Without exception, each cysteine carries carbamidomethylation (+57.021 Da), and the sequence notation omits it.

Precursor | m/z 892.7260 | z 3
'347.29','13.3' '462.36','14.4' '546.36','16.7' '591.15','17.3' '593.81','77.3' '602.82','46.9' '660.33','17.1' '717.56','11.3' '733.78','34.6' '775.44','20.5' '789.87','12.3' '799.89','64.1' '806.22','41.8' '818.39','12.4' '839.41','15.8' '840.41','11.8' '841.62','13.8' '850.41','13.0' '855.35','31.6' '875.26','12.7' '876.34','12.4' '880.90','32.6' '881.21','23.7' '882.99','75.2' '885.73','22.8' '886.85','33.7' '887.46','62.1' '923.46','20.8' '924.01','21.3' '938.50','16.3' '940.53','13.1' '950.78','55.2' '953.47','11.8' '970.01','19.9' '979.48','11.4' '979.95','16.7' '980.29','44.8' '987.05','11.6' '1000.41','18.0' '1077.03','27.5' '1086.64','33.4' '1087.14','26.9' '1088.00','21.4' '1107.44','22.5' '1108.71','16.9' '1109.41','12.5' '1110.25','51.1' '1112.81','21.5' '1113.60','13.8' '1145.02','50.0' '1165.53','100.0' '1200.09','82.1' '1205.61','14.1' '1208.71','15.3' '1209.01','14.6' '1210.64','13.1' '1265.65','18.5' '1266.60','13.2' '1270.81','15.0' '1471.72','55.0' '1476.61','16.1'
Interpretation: MEQDN[Deamidated]VIHIEFDEHYALEDAEK, low / MEQ[Deamidated]DNVIHIEFDEHYALEDAEK, very low
The fragments leave the site open.
Precursor neutral mass: 2675.156 Da
Ion assignments (best match): 1165.53 = b19++; 1145.02 = y19++; 602.82 = y10++; 980.29 = y16++; 806.22 = y20+++; 733.78 = y12++; 886.85 = prec-H2O+++; 855.35 = y14++; 1087.14 = y18++; 923.46 = y15++; 775.44 = y7; 1265.65 = b21++; 591.15 = y5; 660.33 = y11++; 938.50 = y8; 1208.71 = y20++; 462.36 = y4; 347.29 = y3; 1210.64 = b10; 987.05 = b16++

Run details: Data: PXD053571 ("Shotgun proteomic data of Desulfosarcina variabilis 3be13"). The sample was prepared from Desulfosarcina variabilis str. Montpellier. Sample details: strain: 3be13; material: cell pellet. Proteolytic enzyme: trypsin. Instrument of acquisition: Bruker Daltonics amaZon series. Fragment masses are of low resolution, good to about 0.5 m/z.